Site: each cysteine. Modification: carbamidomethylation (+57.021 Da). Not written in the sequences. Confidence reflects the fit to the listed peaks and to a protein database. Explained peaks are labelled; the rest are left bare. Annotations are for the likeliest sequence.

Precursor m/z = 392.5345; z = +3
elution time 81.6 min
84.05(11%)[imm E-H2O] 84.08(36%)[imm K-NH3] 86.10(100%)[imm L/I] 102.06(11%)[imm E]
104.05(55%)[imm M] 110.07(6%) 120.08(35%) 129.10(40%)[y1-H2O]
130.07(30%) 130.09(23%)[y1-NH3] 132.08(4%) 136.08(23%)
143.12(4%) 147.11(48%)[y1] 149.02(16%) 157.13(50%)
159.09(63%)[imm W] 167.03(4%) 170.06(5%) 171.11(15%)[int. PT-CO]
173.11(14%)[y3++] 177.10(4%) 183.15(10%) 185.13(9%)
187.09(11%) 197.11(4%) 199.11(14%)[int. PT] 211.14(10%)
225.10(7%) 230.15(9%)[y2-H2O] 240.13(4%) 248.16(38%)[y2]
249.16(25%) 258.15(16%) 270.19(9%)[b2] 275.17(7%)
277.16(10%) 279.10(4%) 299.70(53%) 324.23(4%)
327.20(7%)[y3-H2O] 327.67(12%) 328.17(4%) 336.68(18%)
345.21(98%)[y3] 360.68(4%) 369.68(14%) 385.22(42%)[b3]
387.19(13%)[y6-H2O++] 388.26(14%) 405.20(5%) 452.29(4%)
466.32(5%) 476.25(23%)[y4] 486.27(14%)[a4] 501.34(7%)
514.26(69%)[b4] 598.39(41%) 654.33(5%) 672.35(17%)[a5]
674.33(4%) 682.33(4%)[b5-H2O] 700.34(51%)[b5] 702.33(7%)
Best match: RLDEWMPTK
Confidence: 0.99
Modified residues: none; Elemental formula: C52H82N14O15S; Matched intensity: 62%; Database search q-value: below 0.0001

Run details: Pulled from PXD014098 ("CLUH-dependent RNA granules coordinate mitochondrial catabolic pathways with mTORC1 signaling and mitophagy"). Organism(s): Mus musculus. Conditions of this sample: material: primary hepatocytes; genotype: liver-specific Cluh knockout. The digest was prepared with trypsin. The fragmentation method was HCD, and the measurements were made on Q Exactive.